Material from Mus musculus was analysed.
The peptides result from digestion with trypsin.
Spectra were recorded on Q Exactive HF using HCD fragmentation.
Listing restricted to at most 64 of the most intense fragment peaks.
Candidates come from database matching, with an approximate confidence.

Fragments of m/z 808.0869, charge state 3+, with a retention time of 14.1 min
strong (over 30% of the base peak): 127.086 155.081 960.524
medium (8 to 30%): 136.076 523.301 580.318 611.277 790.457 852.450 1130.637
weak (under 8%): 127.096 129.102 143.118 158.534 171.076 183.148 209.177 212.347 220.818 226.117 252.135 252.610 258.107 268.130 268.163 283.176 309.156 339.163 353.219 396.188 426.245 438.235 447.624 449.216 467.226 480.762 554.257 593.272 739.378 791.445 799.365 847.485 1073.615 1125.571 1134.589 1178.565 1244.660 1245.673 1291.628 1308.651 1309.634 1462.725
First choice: GPPGSAGSPGKDGLNGLP(+15.99)GPIGPPGPR, 0.90
Elemental formula: C105H168N32O34 | Precursor mass error: -0.5 ppm | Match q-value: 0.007 | From protein: Collagen alpha-1(I) chain (Col1a1, P11087) | Organism: Mus musculus | Observed mass: 2421.239 Da | Residues the ladder does not order: G1-P2, G7-S8, P9-L14, P20-I21, P24-R27
Peak labels:
a2: 127.09
b2: 155.08
internal-P(+15.99)G: 171.08
b3: 252.14
internal-P(+15.99)GP: 268.13
internal-GPI: 268.16
internal-PGK: 283.18
b4: 309.16
internal-PPGS: 339.16
b5: 396.19
y4: 426.25
internal-P(+15.99)GPIG: 438.24
b6-H2O: 449.22
b6: 467.23
y10 2+: 480.76
y5: 523.30
y6: 580.32
b8-H2O: 593.27
b8: 611.28
y8: 790.46
y9: 847.49
y10: 960.52
y11: 1073.62
y25-H2O 2+: 1125.57
y12: 1130.64
y25 2+: 1134.59
b14: 1178.57
y13: 1244.66
y13 iso1: 1245.67
b17: 1462.73